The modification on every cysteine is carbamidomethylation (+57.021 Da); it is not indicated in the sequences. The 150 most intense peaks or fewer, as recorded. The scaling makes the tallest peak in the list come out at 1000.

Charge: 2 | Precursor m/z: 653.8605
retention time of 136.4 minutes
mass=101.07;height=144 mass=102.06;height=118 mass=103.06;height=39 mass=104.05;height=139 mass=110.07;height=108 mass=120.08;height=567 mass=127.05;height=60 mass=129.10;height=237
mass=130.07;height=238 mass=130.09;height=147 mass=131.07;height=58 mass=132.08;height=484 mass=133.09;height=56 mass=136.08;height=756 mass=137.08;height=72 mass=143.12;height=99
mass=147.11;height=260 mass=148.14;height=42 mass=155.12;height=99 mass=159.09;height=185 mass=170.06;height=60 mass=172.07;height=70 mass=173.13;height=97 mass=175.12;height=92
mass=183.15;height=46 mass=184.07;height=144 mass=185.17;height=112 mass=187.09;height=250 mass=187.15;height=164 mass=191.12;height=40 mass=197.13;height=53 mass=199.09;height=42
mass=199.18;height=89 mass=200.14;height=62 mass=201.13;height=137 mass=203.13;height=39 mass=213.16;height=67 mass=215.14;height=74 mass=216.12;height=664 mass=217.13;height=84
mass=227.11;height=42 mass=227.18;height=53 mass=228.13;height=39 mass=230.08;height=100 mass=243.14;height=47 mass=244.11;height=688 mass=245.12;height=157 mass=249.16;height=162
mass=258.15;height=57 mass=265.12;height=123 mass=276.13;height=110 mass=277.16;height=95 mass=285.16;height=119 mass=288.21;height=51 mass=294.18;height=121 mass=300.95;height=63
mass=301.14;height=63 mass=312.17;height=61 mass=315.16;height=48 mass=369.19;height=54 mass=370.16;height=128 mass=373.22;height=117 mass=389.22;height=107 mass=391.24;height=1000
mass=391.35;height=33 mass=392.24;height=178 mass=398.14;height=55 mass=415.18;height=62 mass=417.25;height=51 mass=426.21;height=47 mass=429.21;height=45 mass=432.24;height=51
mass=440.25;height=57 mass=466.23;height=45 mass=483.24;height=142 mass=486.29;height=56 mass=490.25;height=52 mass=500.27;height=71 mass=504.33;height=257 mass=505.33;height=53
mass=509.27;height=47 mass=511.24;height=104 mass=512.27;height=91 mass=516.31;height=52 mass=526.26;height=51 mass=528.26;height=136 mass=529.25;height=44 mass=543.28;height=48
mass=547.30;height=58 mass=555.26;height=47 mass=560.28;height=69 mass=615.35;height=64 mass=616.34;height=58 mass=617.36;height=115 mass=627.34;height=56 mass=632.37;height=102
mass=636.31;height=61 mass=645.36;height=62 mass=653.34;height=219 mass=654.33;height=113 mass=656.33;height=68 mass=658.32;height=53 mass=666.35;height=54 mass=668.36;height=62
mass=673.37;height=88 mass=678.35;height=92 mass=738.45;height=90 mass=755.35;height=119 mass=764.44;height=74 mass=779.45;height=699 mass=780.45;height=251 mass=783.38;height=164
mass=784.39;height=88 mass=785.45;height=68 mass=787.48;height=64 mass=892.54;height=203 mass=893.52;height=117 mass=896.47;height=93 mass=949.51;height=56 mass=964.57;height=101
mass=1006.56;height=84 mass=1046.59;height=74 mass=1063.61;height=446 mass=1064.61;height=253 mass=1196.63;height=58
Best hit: GWGNIFQLPFK
Confidence in the match: very high, 99%
Other possibilities: none close
Matched intensity: 43%; Bonds covered: 8 of 10; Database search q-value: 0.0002; Protein match: Protein unc-93 homolog B1 (UNC93B1, Q9H1C4); Observed mass: 1305.706 Da; Specificity: one end was not made by the enzyme
Annotation: 147.11 is y1 | 294.18 is y2 | 391.24 is y3 | 504.33 is y4 | 779.45 is y6 | 892.54 is y7 | 1006.56 is y8 | 1063.61 is y9 | 244.11 is b2 | 301.14 is b3 | 415.18 is b4 | 528.26 is b5 | 129.10 is y1-18 | 130.09 is y1-17 | 277.16 is y2-17 | 615.35 is y5-17 | 1046.59 is y9-17 | 398.14 is b4-17 | 511.24 is b5-17 | 216.12 is a2 | 285.16 is GNI internal | 389.22 is IFQ internal | 101.07 is Q immonium | 120.08 is F immonium | 159.09 is W immonium | 392.24 is y3 13C | 505.33 is y4 13C | 1064.61 is y9 13C

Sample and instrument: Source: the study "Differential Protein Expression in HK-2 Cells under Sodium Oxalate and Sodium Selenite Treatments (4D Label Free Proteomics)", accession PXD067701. Sample species: Homo sapiens. Conditions of this sample: strain: HK-2; material: cells; treatment: sodium oxalate. Digestion was done with trypsin. The instrument in this experiment was Q Exactive; ions were fragmented by HCD.